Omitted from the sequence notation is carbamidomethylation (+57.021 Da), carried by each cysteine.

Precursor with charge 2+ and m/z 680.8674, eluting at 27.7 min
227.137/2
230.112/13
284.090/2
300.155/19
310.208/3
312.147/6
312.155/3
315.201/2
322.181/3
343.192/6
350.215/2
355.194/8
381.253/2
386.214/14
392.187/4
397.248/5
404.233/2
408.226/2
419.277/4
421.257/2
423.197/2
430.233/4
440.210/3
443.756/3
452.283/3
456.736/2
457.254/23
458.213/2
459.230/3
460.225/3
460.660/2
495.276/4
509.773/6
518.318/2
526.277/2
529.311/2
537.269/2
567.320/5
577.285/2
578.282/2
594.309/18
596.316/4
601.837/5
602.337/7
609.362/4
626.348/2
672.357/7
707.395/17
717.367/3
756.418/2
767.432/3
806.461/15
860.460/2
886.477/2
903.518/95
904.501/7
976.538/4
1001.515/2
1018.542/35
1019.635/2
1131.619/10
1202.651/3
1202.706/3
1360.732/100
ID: SAALDPVIHAPNR
Posterior probability: 99%
Lower-ranked matches: none close
Molecular formula: C59H97N19O18 | Monoisotopic mass: 1359.7259 Da | Cleavages seen: 9 of 12 | From protein: MarR-family transcriptional regulator (CCNA_03498, A0A0H3CBR3) | Location: 2-14 | Protein's organism: Caulobacter vibrioides | Precursor neutral mass: 1359.720 Da | Stretches of unproven order: S1-A2, P11-R13
Peak assignments:
227.137/2 n/a
230.112/13 b3
284.090/2 n/a
300.155/19 int(ALD)
310.208/3 n/a
312.147/6 n/a
312.155/3 int(DPV)
315.201/2 a4
322.181/3 n/a
343.192/6 b4
350.215/2 int(VIH)
355.194/8 n/a
381.253/2 n/a
386.214/14 y3
392.187/4 n/a
397.248/5 n/a
404.233/2 n/a
408.226/2 n/a
419.277/4 n/a
421.257/2 int(VIHA)
423.197/2 n/a
430.233/4 n/a
440.210/3 b5-H2O
443.756/3 y8-NH3++
452.283/3 n/a
456.736/2 n/a
457.254/23 y4
458.213/2 n/a
459.230/3 n/a
460.225/3 n/a
460.660/2 n/a
495.276/4 n/a
509.773/6 y9++
518.318/2 n/a
526.277/2 n/a
529.311/2 n/a
537.269/2 b6-H2O
567.320/5 n/a
577.285/2 y5-NH3
578.282/2 n/a
594.309/18 y5
596.316/4 n/a
601.837/5 y11++
602.337/7 y11++ isotope
609.362/4 n/a
626.348/2 n/a
672.357/7 precursor-NH3++
707.395/17 y6
717.367/3 n/a
756.418/2 n/a
767.432/3 b8
806.461/15 y7
860.460/2 n/a
886.477/2 b9-H2O
903.518/95 y8
904.501/7 b9
976.538/4 n/a
1001.515/2 y9-NH3
1018.542/35 y9
1019.635/2 n/a
1131.619/10 y10
1202.651/3 y11
1202.706/3 n/a
1360.732/100 precursor

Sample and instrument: The sample derives from Caulobacter vibrioides NA1000. Recorded for this sample: strain: NA1000; material: whole cells. The proteins were cleaved with trypsin. The spectra were recorded on timsTOF Pro.